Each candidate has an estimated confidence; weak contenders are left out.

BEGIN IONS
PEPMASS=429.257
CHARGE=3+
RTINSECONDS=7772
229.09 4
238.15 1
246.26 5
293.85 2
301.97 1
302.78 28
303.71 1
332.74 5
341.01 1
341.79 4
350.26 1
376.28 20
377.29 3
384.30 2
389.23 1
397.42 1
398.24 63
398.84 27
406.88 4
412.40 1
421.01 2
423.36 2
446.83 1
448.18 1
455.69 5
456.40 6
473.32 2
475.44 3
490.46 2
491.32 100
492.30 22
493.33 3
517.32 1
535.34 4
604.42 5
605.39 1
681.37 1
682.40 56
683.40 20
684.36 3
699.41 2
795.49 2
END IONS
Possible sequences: unknown
Neutral mass: 1284.749 Da

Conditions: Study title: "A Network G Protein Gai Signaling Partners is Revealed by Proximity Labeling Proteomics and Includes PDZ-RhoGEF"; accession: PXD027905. The sample material stems from Homo sapiens. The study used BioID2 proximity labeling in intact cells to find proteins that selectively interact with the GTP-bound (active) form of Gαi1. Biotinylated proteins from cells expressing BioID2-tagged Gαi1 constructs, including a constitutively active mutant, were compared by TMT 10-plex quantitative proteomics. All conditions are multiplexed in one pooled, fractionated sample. Reduction with DTT, chloroacetamide alkylation, trypsin digestion, C18 desalting, TMT10plex labeling, pooled, high-pH reversed-phase fractionation into 8 fractions; nano-LC C18 50 cm, Orbitrap Fusion, multinotch SPS-MS3 quantitation. Digest: trypsin. Acquired on Orbitrap Fusion with CID. Fragments were measured at unit resolution, so match them within 0.5 m/z.